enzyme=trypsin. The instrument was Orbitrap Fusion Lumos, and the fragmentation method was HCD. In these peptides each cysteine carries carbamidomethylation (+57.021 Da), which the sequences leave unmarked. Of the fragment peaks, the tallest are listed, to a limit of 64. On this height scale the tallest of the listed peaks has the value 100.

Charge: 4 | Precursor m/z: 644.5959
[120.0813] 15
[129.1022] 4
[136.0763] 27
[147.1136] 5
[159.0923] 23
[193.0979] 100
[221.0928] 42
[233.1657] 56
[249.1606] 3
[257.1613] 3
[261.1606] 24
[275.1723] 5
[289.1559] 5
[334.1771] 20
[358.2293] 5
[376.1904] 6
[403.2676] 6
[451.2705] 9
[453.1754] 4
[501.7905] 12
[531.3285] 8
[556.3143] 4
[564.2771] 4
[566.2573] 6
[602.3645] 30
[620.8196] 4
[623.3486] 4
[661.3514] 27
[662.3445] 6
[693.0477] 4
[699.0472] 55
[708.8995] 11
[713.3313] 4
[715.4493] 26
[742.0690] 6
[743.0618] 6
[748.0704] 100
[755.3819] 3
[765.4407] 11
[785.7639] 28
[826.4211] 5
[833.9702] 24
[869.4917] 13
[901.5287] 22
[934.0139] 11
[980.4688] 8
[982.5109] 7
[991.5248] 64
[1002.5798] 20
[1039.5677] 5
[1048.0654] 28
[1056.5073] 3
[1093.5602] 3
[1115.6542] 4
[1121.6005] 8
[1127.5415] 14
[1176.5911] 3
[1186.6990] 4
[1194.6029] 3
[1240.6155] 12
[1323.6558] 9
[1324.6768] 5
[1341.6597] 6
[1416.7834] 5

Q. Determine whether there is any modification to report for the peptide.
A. Nope.

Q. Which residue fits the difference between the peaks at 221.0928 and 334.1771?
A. It works out to 113.0843, which fits leucine or isoleucine (L/I) (residue mass 113.0841).

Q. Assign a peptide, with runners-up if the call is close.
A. GYIFIDEAHITEALTWLAQKQK
Estimated probability: 99%
Runners-up: none close

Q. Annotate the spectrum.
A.
m/z 147.1136: y1 +K
m/z 275.1723: y2 +Q
m/z 403.2676: y3 +K
m/z 531.3285: y4 +Q
m/z 602.3645: y5 +A
m/z 715.4493: y6 +L
m/z 358.2293: y6^2+
m/z 901.5287: y7 +W
m/z 451.2705: y7^2+
m/z 1002.5798: y8 +T
m/z 501.7905: y8^2+
m/z 1115.6542: y9 +L
m/z 1186.6990: y10 +A
m/z 1416.7834: y12 +TE
m/z 708.8995: y12^2+
m/z 765.4407: y13^2+ +I
m/z 833.9702: y14^2+ +H
m/z 556.3143: y14^3+
m/z 869.4917: y15^2+ +A
m/z 934.0139: y16^2+ +E
m/z 991.5248: y17^2+ +D
m/z 661.3514: y17^3+
m/z 1048.0654: y18^2+ +I
m/z 699.0472: y18^3+
m/z 1121.6005: y19^2+ +F
m/z 748.0704: y19^3+
m/z 785.7639: y20^3+ +I
m/z 221.0928: b2 +GY
m/z 334.1771: b3 +I
m/z 129.1022: y1-H2O
m/z 257.1613: y2-H2O
m/z 982.5109: y17-H2O^2+
m/z 193.0979: a2
m/z 233.1657: internal-IF-CO
m/z 261.1606: internal-IF
m/z 376.1904: internal-FID
m/z 453.1754: internal-DEAH
m/z 120.0813: imm(F)
m/z 136.0763: imm(Y)
m/z 159.0923: imm(W)

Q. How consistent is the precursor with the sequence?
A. The theoretical m/z is 644.5943, which gives an error of +2.4 ppm.

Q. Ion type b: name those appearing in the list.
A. b2 and b3.

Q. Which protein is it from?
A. Alpha-2-macroglobulin (A2M, Q7SIH1, Bos taurus), residues 1091 to 1112.